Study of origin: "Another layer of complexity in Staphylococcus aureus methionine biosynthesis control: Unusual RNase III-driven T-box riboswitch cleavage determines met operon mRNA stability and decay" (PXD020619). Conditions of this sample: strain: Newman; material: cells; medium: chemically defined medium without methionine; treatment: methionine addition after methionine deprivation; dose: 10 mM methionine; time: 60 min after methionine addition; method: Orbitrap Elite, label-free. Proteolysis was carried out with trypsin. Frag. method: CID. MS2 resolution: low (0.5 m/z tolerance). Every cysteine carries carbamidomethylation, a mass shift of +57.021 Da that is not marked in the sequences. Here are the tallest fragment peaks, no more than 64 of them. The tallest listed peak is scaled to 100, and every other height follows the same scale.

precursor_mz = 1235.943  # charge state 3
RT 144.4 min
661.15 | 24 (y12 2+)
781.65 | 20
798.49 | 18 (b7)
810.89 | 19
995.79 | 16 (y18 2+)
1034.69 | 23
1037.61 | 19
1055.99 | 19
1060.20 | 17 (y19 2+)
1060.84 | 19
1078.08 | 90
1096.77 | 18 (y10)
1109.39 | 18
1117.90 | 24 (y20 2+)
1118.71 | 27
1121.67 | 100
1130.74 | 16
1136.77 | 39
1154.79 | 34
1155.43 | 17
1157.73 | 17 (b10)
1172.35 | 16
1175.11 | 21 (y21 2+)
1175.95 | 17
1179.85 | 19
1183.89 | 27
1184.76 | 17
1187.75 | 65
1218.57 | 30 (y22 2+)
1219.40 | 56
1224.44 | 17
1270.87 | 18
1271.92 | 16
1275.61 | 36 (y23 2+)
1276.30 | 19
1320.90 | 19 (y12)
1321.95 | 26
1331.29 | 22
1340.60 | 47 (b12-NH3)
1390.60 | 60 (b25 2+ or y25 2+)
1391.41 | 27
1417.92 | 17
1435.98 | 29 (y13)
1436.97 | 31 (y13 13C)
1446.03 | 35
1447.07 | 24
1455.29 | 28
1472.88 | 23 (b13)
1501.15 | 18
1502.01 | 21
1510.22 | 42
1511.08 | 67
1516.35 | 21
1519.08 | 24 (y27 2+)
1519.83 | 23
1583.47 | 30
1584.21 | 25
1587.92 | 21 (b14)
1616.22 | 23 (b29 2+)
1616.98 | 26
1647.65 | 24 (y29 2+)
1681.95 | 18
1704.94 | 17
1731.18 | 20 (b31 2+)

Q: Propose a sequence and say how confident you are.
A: GLEIEKQETELSDDELQEAIDHSLGHLAEMVVK
Match confidence: very high, 99%